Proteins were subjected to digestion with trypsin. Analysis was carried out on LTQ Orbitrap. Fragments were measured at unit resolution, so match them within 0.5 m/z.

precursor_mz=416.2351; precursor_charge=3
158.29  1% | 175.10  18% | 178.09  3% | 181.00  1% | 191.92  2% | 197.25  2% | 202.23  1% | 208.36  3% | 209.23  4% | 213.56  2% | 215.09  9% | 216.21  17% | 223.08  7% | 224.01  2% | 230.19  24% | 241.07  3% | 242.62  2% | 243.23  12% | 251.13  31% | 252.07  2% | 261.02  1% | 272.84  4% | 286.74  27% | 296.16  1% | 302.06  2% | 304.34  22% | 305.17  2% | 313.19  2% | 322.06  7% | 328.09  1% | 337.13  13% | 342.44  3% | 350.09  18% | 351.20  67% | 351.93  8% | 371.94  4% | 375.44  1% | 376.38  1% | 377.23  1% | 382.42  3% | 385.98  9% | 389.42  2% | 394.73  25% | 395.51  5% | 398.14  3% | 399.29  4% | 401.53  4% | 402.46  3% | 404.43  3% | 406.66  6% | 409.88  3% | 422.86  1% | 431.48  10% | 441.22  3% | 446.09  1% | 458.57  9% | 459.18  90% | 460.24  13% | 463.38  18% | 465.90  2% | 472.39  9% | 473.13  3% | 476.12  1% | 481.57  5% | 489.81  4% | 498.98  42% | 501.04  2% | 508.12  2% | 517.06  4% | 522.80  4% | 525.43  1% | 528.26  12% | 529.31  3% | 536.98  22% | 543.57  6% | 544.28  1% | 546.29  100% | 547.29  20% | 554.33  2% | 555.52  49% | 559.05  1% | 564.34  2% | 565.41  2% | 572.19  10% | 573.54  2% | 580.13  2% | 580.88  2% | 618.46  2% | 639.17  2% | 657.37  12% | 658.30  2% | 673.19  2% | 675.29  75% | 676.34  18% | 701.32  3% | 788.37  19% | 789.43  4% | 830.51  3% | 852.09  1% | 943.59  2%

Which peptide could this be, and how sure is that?
HLAHLEELER (0.99)

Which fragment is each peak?
175.10: y1; 546.29: y4; 675.29: y5; 788.37: y6; 394.73: y6^2+; 498.98: y8^2+; 555.52: y9^2+; 251.13: b2; 459.18: b4; 230.19: b4^2+; 572.19: b5; 286.74: b5^2+; 701.32: b6; 351.20: b6^2+; 830.51: b7; 472.39: b8^2+; 536.98: b9^2+; 399.29: y3-H2O; 441.22: b4-H2O; 223.08: a2; 463.38: y7^2+ or b8-H2O^2+; 460.24: b4 isotope; 547.29: y4 isotope; 676.34: y5 isotope; 789.43: y6 isotope

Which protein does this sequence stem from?
Fiber protein Fb15 (OJ1077_E05.15-1, A0A8J8YAB3), residues 77 to 86.